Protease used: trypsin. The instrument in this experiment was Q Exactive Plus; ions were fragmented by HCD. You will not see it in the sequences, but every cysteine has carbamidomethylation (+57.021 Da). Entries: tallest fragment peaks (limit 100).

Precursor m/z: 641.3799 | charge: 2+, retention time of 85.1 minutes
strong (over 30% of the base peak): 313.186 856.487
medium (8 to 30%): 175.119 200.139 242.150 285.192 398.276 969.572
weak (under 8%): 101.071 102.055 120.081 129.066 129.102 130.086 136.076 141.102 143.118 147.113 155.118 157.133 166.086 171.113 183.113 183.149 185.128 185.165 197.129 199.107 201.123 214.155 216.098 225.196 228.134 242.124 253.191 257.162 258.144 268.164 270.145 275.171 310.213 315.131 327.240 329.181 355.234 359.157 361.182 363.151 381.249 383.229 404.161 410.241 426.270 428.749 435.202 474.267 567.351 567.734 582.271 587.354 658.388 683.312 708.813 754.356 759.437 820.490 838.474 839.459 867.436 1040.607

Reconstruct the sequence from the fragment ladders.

A precursor at m/z 641.3799 with charge 2+ means a neutral mass of 1280.745 Da.

y series, read from the C-terminus, starting from water plus a proton (19.018):
y1 175.119: +156.101 = R
y(n) 361.182: +186.063 = a gap that fits W, or A + D, or E + G (order open)
y(n) 474.267: +113.085 = L/I
y(n) 587.354: +113.087 = L/I
y(n) 658.388: +71.034 = A
y(n) 759.437: +101.049 = T
y(n) 856.487: +97.050 = P
y(n) 969.572: +113.085 = L/I
y(n) 1040.607: +71.035 = A
Subtracting the last y ion from MH+: 241.15 = a gap that fits L/I + Q (order open)

b ions: N-terminus first, starting mass one proton (1.007):
b(n) 129.066: +128.059 = a gap that fits Q, or A + G (order open)
b(n) 242.150: +113.084 = L/I
b(n) 313.186: +71.036 = A
b(n) 426.270: +113.084 = L/I

Putting the steps together: [gap 128.059]LALPTALL[gap 186.063]R. This is not a full sequence. Each L may be isoleucine.

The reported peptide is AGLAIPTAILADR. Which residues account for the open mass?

128.059: AG, 128.059 by calculation
186.063: AD, 186.064 by calculation
Its calculated mass is 1280.745 Da, and the precursor gives 1280.745.

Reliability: confident
Ions assigned: 101.071 (a2), 129.066 (b2), 143.118 (GL-CO internal), 157.133 (LA-CO internal), 171.113 (GL internal), 175.119 (y1), 185.128 (LA internal), 199.107 (PT internal), 214.155 (a3), 242.150 (b3), 270.145 (PTA internal), 285.192 (a4), 313.186 (b4), 355.234 (GLAI internal), 361.182 (y3), 383.229 (AIPT internal), 398.276 (a5), 426.270 (b5), 428.749 (y8++), 474.267 (y4), 567.351 (PTAILA internal), 587.354 (y5), 658.388 (y6), 759.437 (y7), 838.474 (y8-H2O), 839.459 (y8-NH3), 856.487 (y8), 969.572 (y9), 1040.607 (y10)